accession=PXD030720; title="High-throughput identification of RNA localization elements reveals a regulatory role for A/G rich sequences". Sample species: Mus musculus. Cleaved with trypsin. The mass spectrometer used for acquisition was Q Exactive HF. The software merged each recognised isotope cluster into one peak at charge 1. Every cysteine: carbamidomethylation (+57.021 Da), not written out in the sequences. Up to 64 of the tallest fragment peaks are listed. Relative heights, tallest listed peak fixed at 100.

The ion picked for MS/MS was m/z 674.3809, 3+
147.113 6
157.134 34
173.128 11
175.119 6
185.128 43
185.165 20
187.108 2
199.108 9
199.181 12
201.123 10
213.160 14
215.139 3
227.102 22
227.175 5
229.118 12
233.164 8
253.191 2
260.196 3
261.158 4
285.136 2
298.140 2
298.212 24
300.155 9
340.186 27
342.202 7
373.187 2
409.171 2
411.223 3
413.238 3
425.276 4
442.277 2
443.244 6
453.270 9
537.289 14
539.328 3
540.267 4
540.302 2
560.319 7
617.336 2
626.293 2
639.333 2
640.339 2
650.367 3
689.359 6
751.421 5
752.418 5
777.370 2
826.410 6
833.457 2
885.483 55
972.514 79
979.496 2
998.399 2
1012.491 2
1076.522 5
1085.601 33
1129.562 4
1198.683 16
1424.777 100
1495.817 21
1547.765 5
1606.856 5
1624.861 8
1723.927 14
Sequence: ALIVEAPELLSPVEHYLK [99%]
Modified residues: none | Formula: C95H153N21O27 | Monoisotopic mass: 2020.1245 Da | Explained intensity: 85% | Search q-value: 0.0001 | Taxon: Mus musculus | Precursor neutral mass: 2020.121 Da
Matched peaks: 147.113 is y1 | 157.134 is a2 | 173.128 is internal LS-CO | 185.128 is b2 | 185.165 is internal IV-CO | 199.108 is internal PE-CO | 199.181 is internal LI-CO | 201.123 is internal LS | 213.160 is internal IV | 227.102 is internal PE | 227.175 is internal LI | 229.118 is internal VE | 260.196 is y2 | 298.140 is internal EAP | 298.212 is b3 | 300.155 is internal VEA | 340.186 is internal PEL | 342.202 is internal IVE | 411.223 is internal APEL | 413.238 is internal IVEA | 443.244 is y7++ | 453.270 is internal PELL | 540.302 is internal PELLS | 560.319 is y4 | 626.293 is internal PVEHY | 689.359 is y5 | 885.483 is y7 | 972.514 is y8 | 1085.601 is y9 | 1198.683 is y10 | 1424.777 is y12 | 1495.817 is y13 | 1606.856 is y14-H2O | 1624.861 is y14 | 1723.927 is y15